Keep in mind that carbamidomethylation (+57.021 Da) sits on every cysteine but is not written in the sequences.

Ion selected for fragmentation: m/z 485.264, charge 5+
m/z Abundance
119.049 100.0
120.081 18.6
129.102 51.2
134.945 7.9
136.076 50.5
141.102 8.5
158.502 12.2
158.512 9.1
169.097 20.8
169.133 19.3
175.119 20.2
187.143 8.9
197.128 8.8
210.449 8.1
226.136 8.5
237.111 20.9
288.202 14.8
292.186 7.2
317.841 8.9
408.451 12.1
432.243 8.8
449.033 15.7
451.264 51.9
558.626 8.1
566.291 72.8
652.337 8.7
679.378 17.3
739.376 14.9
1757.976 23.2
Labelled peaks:
imm(Y)	136.076
a2	141.102
b2	169.097
int PV-CO	169.133
y1	175.119
int PV	197.128
y3^2	226.136
y2	288.202
y3	451.264
y4	566.291
y17^3	652.337
y5	679.378
Match: APVVTIMGHVDHGKTSLLDYIR (prob. 0.90)
Modifications: none
Protein match: Translation initiation factor IF-2 (infB, P0A706)
Residues: 391-412
Taxon: Escherichia coli
Neutral mass: 2421.284 Da

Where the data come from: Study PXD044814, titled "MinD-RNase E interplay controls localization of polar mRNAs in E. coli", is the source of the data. The sample derives from Escherichia coli. The protease here was trypsin. Instrument = Q Exactive Plus. Processing: isotope clusters collapsed and converted to charge 1; other peaks left as measured.